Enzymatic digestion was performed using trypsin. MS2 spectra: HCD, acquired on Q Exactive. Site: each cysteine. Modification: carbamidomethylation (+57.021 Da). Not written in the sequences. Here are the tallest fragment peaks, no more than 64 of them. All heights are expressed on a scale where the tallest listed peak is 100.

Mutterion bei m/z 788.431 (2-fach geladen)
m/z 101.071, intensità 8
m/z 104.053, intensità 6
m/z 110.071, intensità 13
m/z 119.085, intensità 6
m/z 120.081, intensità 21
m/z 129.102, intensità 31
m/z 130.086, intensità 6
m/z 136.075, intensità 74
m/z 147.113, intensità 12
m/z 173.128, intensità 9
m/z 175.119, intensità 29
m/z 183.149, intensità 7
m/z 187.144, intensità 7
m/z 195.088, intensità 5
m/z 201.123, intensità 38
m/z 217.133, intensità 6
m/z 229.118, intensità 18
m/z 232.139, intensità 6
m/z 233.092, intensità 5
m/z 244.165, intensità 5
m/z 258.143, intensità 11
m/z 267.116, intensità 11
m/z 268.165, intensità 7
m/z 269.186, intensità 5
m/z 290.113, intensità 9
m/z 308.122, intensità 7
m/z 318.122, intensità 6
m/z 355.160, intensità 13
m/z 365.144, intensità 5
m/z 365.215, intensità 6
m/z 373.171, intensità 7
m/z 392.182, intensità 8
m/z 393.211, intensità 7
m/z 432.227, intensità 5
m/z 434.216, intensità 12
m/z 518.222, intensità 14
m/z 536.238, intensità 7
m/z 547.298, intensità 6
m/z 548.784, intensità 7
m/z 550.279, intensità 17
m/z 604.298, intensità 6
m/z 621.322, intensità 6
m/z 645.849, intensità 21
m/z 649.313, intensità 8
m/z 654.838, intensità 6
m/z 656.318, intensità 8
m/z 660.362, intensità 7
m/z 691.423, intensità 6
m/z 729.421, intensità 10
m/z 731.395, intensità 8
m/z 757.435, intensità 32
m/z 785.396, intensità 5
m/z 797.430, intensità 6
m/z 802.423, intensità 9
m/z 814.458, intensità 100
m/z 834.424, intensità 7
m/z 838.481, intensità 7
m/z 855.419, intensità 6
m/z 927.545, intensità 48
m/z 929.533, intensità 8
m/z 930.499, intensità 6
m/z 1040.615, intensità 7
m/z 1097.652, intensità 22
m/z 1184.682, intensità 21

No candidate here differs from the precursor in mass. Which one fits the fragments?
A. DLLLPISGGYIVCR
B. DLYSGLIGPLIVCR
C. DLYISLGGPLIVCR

Answer: B
Count the b and y ions that match: 4 for A, 13 for B and 8 for C.

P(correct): 99%
Peak annotations:
- 136.075: Imm-Y
- 175.119: y1
- 201.123: a2
- 229.118: b2
- 258.143: int(SGL)
- 268.165: int(IGP)
- 290.113: int(YSG-H2O)
- 308.122: int(YSG)
- 318.122: y2-NH3
- 392.182: b3
- 434.216: y3
- 518.222: b5-H2O
- 536.238: b5
- 547.298: y4
- 621.322: a6
- 649.313: b6
- 757.435: y6
- 797.430: y7-NH3
- 814.458: y7
- 927.545: y8
- 1040.615: y9
- 1097.652: y10
- 1184.682: y11